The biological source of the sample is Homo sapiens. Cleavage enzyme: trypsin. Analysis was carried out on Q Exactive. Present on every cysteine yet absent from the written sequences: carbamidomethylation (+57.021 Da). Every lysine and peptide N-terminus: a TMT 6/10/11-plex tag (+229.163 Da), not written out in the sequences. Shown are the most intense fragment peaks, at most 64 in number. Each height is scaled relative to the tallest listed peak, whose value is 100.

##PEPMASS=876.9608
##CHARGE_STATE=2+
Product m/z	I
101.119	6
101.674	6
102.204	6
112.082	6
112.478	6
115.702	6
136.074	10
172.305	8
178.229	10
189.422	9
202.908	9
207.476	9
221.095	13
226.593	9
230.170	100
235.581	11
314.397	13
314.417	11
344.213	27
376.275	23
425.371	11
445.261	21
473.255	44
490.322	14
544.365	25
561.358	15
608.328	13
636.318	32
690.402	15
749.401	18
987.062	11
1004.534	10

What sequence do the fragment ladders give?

The 2+ precursor ion, m/z 876.9608, has neutral mass 1751.907 Da.

y series, read from the C-terminus, starting from water plus a proton (19.018):
y1 376.275: +357.257 = K(+229.16)
y2 490.322: +114.047 = N
y3 561.358: +71.036 = A
y4 690.402: +129.044 = E
y ion 1004.534: +314.132 = a gap that fits Q + W (order open)
Final y -> MH+: 748.38 = a gap, not read here

b ladder, starting at 1.007 for a proton, read from the N-terminus:
b1 344.213: +343.206 = N with the terminal +229.16
b2 473.255: +129.042 = E
b3 636.318: +163.063 = Y
b4 749.401: +113.083 = L/I

That gives NEYL[314.132 Da]EANK; these steps do not settle the rest. Mass does not tell L from I, so L stands for either.

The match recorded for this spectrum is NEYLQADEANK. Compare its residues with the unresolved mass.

314.132 = QAD (calculated 314.123)
Whole peptide: calculated 1751.910 Da, measured 1751.907.

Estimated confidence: very strong
Fragment matches: [(136.074, "imm. Y"), (230.170, "intact tag"), (344.213, "b1"), (376.275, "y1"), (445.261, "a2"), (473.255, "b2"), (490.322, "y2"), (561.358, "y3"), (608.328, "a3"), (636.318, "b3"), (690.402, "y4"), (749.401, "b4"), (1004.534, "y7")]